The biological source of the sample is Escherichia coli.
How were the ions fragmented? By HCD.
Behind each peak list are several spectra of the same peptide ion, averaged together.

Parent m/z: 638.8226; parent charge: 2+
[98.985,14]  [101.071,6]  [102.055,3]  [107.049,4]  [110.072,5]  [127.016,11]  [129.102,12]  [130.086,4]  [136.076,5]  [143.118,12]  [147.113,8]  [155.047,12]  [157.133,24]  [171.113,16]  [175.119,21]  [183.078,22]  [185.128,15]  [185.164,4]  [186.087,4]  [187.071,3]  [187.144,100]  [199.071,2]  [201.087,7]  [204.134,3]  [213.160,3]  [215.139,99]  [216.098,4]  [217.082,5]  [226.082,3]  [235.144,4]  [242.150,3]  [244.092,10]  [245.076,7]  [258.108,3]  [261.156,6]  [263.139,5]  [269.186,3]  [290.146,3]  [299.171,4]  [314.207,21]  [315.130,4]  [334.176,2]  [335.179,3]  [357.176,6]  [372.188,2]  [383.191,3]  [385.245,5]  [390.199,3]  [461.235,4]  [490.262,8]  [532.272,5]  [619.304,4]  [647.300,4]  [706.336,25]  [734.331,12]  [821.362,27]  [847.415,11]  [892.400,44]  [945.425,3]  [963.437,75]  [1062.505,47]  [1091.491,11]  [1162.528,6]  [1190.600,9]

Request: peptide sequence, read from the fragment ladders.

The precursor ion (m/z 638.8226, charge 2+) has a neutral mass of 1275.631 Da.

y series read C-terminus first; origin at water plus a proton (19.018):
y1 175.119: +156.101 = R
y2 290.146: +115.027 = D
y4 490.262: +200.116 = a gap that fits L/I + S, or T + V (order open)
y5 619.304: +129.042 = E
y6 706.336: +87.032 = S
y7 821.362: +115.026 = D
y8 892.400: +71.038 = A
y9 963.437: +71.037 = A
y10 1062.505: +99.068 = V
Difference between MH+ and the last y ion: 214.13 = a gap that fits L/I + T (order open)

b series, N-terminal residue first, counted from a proton (1.007):
b2 215.139: +214.132 = a gap that fits L/I + T (order open)
b3 314.207: +99.068 = V
b4 385.245: +71.038 = A

Result: <gap 214.132>VAADSE<gap 200.116>DR, incomplete where a mass is shown.

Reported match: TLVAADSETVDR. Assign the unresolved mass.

214.132: TL, 214.132 by calculation
200.116: TV, 200.116 by calculation
The peptide's calculated mass is 1275.631 Da.

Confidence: near certain, 99%
Peak labels: imm. E (102.055), int. VA-CO (143.118), int. VA (171.113), y1 (175.119), int. LV-CO (185.164), int. AD (187.071), a2 (187.144), int. SE-H2O (199.071), int. LV (213.160), b2 (215.139), int. SE (217.082), int. VAA (242.150), int. AAD (258.108), y2 (290.146), b3 (314.207), int. VAAD (357.176), y3-NH3 (372.188), b4 (385.245), y4 (490.262), y5 (619.304), y6 (706.336), y7 (821.362), y8 (892.400), y9-H2O (945.425), y9 (963.437), y10 (1062.505)